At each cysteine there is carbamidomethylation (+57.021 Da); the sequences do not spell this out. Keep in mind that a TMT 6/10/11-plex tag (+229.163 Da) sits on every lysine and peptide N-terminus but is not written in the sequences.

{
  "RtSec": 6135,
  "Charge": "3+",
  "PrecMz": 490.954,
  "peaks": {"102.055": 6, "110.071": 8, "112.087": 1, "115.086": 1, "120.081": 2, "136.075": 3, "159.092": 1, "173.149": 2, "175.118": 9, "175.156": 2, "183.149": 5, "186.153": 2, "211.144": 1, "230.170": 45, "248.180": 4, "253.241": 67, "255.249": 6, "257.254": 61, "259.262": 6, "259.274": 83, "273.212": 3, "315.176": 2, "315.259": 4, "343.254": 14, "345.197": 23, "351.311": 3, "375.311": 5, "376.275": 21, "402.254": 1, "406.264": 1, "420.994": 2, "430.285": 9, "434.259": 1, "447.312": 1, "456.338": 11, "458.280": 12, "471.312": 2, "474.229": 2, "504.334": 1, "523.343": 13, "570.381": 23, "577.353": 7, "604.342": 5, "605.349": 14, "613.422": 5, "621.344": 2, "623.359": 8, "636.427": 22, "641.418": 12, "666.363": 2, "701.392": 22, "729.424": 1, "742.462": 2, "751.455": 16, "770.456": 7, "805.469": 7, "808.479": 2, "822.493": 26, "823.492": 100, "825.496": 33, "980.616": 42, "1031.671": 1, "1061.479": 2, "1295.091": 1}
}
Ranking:
* IINAEPINTTR: high
Molecular formula: C61[13C]4H112N17[15N]O20
Calculated monoisotopic mass: 1469.8405 Da
Bonds covered: 7 of 10
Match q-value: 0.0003
Protein: phenylalanine--tRNA ligase (MGAL_10B027960, A0A8B6EBF2)
Stretches of unproven order: I7-T10
Peak assignments: 175.118 y1; 604.342 y5; 701.392 y6; 343.254 b1; 456.338 b2; 570.381 b3; 641.418 b4; 770.456 b5; 474.229 y4-NH3; 315.259 a1; 613.422 a4; 742.462 a5; 102.055 imm(E); 112.087 imm(R-NH3); 230.170 whole tag

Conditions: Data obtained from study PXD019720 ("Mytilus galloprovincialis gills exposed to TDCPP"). Sample from Mytilus galloprovincialis. The sample: run type: fraction series; material: gills; mixed conditions: control, solvent control (acetone) and TDCPP 10 µg/L at 7 and 28 days; extract: high pH reversed-phase peptide fraction; fraction: fraction 5. Proteolysis was carried out with trypsin. The instrument was LTQ Orbitrap Elite.